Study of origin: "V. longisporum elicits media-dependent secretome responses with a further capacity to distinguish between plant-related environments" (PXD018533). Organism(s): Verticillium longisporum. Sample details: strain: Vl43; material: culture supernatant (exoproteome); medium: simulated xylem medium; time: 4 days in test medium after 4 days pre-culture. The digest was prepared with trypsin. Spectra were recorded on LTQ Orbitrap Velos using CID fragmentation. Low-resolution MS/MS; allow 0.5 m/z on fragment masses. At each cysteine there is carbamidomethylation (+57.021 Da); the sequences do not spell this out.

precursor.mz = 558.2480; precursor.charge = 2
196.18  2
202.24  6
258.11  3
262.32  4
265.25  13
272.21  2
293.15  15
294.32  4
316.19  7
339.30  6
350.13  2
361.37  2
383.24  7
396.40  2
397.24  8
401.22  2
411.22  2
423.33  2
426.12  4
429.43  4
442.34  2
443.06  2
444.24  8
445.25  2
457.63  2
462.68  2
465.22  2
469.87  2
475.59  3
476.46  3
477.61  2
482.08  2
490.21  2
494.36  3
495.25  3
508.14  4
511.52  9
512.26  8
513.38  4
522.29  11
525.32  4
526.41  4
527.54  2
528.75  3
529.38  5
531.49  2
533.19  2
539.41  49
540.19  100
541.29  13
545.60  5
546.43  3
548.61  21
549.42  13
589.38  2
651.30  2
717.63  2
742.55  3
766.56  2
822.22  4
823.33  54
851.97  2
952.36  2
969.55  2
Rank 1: YEGDEVEFK - 99%
Elemental formula: C50H70N10O19; Matched intensity: 22%; Backbone bonds with an ion: 5 of 8; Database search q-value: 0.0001; Neutral mass: 1114.481 Da
Annotated peaks:
522.29: y4
651.30: y5
823.33: y7
293.15: b2
350.13: b3
465.22: b4
822.22: b7
265.25: a2